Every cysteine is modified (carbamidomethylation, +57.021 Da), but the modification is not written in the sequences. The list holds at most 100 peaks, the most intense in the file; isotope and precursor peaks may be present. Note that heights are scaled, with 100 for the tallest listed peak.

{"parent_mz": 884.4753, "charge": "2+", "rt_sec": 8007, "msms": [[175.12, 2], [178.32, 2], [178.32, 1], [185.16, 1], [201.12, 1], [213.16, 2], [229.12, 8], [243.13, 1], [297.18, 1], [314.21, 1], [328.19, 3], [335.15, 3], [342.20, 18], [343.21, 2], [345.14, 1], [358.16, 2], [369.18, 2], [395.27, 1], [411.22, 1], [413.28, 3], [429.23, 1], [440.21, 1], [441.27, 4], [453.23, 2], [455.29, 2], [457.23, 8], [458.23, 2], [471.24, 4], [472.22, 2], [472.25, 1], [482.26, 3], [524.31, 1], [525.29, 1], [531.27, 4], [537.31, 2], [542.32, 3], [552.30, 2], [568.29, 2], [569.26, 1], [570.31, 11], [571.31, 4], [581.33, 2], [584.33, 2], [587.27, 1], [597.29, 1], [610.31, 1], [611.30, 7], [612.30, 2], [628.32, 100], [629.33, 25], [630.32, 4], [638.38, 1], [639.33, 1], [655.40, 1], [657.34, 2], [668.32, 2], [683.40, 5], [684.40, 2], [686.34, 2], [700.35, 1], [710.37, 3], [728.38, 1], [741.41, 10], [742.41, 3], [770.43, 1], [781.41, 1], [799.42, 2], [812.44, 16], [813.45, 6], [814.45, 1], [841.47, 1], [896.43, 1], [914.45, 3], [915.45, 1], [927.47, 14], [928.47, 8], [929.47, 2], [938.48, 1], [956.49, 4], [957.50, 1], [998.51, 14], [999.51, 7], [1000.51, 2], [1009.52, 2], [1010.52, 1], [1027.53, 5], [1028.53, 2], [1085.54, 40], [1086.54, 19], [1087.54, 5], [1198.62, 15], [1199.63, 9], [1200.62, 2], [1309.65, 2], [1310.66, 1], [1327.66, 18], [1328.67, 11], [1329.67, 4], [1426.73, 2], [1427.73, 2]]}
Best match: LDLVEISADAIPPVCR
Estimated probability: 90%
Not ruled out: -
Chemical formula: C77H130N20O25S
Monoisotopic mass: 1766.9237 Da
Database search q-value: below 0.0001
Identified fragments: y1 175.12, internal LV-CO 185.16, a2 201.12, internal LV 213.16, b2 229.12, internal EI 243.13, a3 314.21, internal DLV 328.19, y2 335.15, b3 342.20, b3 13C 343.21, internal SADA 345.14, a4 413.28, internal VEIS 429.23, b4 441.27, internal LVEI 455.29, internal DLVE 457.23, internal DLVE 13C 458.23, y4 531.27, a5 542.32, b5-H2O 552.30, b5 570.31, b5 13C 571.31, y5-NH3 611.30, y5-NH3 13C 612.30, y5 628.32, y5 13C 629.33, y5 13C2 630.32, a6 655.40, b6 683.40, b6 13C 684.40, y6 741.41, y6 13C 742.41, b7 770.43, y7 812.44, y7 13C 813.45, y7 13C2 814.45, b8 841.47, y8 927.47, y8 13C 928.47, y8 13C2 929.47, b9-H2O 938.48, b9 956.49, b9 13C 957.50, y9 998.51, y9 13C 999.51, y9 13C2 1000.51, b10-H2O 1009.52, b10-H2O 13C 1010.52, b10 1027.53, b10 13C 1028.53, y10 1085.54, y10 13C 1086.54, y10 13C2 1087.54, y11 1198.62, y11 13C 1199.63, y11 13C2 1200.62, y12-H2O 1309.65, y12-H2O 13C 1310.66, y12 1327.66, y12 13C 1328.67, y12 13C2 1329.67, y13 1426.73, y13 13C 1427.73

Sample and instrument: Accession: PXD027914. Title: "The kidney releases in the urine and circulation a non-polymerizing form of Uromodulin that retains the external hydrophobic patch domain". Sample conditions: organism: Homo sapiens; method: Orbitrap Fusion Lumos, trypsin digest, EThcD. Digestion: trypsin. Acquired with HCD fragmentation.